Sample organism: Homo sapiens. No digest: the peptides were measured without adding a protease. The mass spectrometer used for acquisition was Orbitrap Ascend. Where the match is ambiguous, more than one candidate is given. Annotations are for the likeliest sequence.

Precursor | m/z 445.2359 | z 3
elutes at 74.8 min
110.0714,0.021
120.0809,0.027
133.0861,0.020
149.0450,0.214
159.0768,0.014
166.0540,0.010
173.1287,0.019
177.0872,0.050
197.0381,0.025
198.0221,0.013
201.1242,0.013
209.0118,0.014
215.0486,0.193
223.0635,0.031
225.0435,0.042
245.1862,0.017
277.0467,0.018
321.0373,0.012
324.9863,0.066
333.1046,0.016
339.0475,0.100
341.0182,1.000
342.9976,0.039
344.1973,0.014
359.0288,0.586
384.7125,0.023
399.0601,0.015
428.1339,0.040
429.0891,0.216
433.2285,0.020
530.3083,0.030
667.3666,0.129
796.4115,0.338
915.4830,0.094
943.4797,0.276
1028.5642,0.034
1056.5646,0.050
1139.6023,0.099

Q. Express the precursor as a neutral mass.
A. In daltons, 1332.686, from (m/z − 1.00728) × 3.

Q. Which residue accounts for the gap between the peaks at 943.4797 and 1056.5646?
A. That is a gap of 113.0849, so it matches leucine or isoleucine (L/I) (residue mass 113.0841).

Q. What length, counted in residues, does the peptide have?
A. The peptide has 11 residues.

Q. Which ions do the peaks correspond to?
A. b6 796.41, b7 943.48, b5 667.37, b9-18 1139.60, a7 915.48, b8 1056.56, y2 177.09, a8 1028.56, b4 530.31, immonium F 120.08, immonium H 110.07, y2-18 159.08

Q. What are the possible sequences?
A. RPYLHEFLTSA, probability 99%

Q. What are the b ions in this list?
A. b4, b5, b6, b7 and b8.